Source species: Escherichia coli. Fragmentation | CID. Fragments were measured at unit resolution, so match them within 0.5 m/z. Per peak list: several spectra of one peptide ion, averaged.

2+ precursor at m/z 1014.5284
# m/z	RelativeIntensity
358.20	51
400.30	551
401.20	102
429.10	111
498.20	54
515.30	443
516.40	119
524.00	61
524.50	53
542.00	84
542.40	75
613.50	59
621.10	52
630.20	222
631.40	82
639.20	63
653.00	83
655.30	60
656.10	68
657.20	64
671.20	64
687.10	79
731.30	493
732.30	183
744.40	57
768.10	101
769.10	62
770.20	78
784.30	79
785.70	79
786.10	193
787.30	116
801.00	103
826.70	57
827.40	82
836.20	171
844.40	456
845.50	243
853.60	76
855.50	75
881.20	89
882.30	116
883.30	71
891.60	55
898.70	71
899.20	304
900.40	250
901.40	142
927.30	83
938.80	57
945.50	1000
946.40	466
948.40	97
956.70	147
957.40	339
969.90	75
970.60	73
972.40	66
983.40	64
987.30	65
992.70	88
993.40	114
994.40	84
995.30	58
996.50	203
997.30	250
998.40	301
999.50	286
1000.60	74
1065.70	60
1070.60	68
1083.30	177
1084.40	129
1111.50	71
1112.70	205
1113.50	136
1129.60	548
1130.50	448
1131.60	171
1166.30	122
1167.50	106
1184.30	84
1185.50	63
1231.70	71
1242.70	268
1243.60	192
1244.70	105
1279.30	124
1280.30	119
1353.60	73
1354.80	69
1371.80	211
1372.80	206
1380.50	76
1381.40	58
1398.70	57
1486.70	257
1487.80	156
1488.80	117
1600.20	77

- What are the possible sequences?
  DIEALDELLATLTDDKPR (prob. 99%)

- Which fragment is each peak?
  y3 +KPR at 400.30 | y4 +D at 515.30 | y5 +D at 630.20 | y6 +T at 731.30 | y7 +L at 844.40 | y8 +T at 945.50 | y10 +LA at 1129.60 | y11 +L at 1242.70 | y12 +E at 1371.80 | y13 +D at 1486.70 | y15 2+ +AL at 836.20 | y17 2+ +IE at 957.40 | b3 +DIE at 358.20 | b4 +A at 429.10 | b13 at 1398.70 | y4-NH3 at 498.20 | y7-NH3 at 827.40 | y10-H2O at 1111.50 | b6-H2O at 639.20 | y4 13C at 516.40 | y6 13C at 732.30 | y7 13C at 845.50 | y8 13C at 946.40 | y10 13C at 1130.50 | y11 13C at 1243.60 | y12 13C at 1372.80 | y13 13C at 1487.80